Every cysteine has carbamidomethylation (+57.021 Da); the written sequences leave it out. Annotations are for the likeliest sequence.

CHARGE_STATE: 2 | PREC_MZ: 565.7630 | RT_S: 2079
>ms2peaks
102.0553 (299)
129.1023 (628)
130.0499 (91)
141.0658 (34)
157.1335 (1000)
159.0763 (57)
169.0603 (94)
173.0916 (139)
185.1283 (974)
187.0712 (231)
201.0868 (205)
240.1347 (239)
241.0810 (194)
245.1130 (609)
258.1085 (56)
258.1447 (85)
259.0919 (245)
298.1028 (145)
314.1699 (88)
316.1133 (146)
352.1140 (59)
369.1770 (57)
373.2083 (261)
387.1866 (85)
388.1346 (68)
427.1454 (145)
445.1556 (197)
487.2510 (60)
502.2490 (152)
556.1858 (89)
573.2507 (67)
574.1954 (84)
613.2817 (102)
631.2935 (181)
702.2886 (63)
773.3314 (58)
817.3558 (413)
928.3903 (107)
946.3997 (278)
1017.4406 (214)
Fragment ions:
ion	m/z
y2	245.1130
y3	373.2083
y4	502.2490
y5	631.2935
y7	817.3558
y8	946.3997
y9	1017.4406
b2	185.1283
b3	314.1699
y1-18	130.0499
y5-18	613.2817
y8-18	928.3903
a2	157.1335
internal EG-28	159.0763
internal EG-18	169.0603
internal AE-28	173.0916
internal EG	187.0712
internal AE	201.0868
internal EK-18	240.1347
internal EE-18	241.0810
internal AEG	258.1085
internal EK	258.1447
internal EE	259.0919
internal EGE-18	298.1028
internal EGE	316.1133
internal EEK-18	369.1770
internal EEK	387.1866
internal EEE	388.1346
internal EGEE	445.1556
imm(E)	102.0553
Top candidate: LAEGEEEKPE
Estimated confidence: almost certain
Mods: none
Formula: C47H75N11O21
Theoretical neutral mass: 1129.5139 Da
Matched intensity: 84%
Bond coverage: 7 of 9
Taxon: Homo sapiens

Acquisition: The sample comes from Homo sapiens. Fragmented by HCD.